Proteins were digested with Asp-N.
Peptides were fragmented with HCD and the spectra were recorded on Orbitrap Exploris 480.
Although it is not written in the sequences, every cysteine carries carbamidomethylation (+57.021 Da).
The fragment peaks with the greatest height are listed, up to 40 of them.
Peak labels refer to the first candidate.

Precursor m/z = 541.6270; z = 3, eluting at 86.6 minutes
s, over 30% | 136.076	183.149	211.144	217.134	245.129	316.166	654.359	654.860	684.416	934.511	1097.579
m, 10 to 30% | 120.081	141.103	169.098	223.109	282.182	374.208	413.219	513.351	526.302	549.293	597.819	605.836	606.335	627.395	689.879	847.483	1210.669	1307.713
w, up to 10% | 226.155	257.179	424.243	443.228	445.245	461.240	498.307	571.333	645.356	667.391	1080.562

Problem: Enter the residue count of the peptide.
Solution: Its length is 14 residues.

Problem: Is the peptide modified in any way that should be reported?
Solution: No reportable modification.

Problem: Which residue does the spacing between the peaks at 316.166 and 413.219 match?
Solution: The interval measures 97.053 and matches proline (P), residue mass 97.053.

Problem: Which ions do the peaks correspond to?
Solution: 513.351 y4, 257.179 y4(2+), 627.395 y5 +N, 684.416 y6 +G, 847.483 y7 +Y, 424.243 y7(2+), 934.511 y8 +S, 1097.579 y9 +Y, 549.293 y9(2+), 1210.669 y10 +L, 605.836 y10(2+), 1307.713 y11 +P, 654.359 y11(2+), 689.879 y12(2+) +A, 245.129 b2 +PF, 316.166 b3 +A, 413.219 b4 +P, 526.302 b5 +L, 667.391 y6-NH3, 645.356 y11-H2O(2+), 217.134 a2, 498.307 a5, 141.103 internal AP-CO, 169.098 internal AP, 183.149 internal PL-CO, 211.144 internal PL, 226.155 internal PK, 282.182 internal APL, 374.208 internal PLY, 445.245 internal APLY, 461.240 internal PLYS, 120.081 imm. F, 136.076 imm. Y, 606.335 y10(2+) M+1, 654.860 y11(2+) M+1

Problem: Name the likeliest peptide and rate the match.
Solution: {"PFAPLYSYGNPKRI": 0.99}

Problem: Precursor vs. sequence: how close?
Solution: Error in ppm: -1.5 (calculated m/z 541.6278).

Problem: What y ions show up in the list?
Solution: y4, y5, y6, y7, y8, y9, y10, y11 and y12.

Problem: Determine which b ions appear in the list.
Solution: b2, b3, b4 and b5.